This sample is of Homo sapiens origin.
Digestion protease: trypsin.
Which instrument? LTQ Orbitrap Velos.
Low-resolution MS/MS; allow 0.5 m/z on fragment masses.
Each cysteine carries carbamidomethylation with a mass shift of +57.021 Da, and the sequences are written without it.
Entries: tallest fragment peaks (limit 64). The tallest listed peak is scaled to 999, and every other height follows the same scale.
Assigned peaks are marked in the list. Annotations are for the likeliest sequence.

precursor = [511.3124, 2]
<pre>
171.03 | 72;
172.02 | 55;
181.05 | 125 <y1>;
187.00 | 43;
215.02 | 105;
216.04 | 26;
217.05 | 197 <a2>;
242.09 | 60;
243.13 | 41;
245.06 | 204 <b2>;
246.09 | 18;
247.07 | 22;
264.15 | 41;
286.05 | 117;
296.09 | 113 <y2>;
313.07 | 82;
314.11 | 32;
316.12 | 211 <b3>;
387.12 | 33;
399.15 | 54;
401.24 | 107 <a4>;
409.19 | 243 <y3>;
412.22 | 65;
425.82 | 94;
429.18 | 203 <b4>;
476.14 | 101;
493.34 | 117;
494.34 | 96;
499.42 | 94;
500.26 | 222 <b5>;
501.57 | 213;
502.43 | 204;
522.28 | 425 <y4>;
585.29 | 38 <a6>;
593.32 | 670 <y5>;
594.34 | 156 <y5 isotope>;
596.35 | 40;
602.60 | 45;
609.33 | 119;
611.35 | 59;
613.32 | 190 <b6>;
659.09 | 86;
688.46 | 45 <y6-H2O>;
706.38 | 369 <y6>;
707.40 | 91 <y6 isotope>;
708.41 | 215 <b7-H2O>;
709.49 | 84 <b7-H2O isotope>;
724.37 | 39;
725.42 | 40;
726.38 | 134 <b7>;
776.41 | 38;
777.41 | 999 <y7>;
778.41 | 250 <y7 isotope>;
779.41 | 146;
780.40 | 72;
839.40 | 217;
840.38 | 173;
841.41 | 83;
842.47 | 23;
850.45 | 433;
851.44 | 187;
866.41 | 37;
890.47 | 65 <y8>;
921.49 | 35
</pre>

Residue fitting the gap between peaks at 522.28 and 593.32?
The match is alanine (A): gap 71.04, residue mass 71.04.

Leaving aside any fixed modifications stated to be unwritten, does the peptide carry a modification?
Yes, as follows: a heavy SILAC label on R9.

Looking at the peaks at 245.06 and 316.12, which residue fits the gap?
They sit 71.06 apart, and that matches alanine (A) (residue mass 71.04).

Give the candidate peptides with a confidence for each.
* MLALALLDR(+6) (prob. 0.99)

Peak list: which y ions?
y1, y2, y3, y4, y5, y6, y7 and y8.

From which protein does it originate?
Nuclear pore complex protein Nup205 (NUP205, Q92621), residues 1494 to 1502.